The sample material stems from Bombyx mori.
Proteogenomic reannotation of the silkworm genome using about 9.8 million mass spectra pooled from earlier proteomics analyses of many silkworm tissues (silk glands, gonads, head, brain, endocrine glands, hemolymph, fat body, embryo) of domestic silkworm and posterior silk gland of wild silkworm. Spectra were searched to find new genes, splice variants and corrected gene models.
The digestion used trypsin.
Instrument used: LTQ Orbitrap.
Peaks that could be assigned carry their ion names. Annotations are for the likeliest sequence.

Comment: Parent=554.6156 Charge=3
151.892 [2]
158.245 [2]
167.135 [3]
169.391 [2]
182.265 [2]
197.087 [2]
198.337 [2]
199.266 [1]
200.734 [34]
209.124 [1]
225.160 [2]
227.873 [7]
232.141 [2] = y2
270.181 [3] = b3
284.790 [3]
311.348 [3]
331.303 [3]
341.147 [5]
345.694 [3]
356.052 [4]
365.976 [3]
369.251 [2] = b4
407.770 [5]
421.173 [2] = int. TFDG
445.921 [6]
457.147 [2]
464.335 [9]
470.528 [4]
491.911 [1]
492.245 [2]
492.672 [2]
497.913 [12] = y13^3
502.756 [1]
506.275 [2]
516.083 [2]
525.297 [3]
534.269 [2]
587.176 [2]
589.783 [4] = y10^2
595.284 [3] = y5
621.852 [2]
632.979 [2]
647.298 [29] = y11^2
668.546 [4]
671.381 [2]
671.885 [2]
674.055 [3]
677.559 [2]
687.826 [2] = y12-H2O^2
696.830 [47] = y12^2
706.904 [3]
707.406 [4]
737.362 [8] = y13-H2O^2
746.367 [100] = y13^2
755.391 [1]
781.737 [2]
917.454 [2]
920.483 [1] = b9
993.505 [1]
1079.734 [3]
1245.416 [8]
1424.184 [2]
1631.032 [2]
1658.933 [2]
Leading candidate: AVVVN[+0.9840]GQ[+0.9840]HIFTFDGR [0.99]
Molecular formula: C75H112N20O23
Mass error: +2.4 ppm
Backbone bonds with an ion: 7 of 14
Measured neutral mass: 1660.825 Da
Stretches of unproven order: A1-V2, G6-I9, T11-D13, G14-R15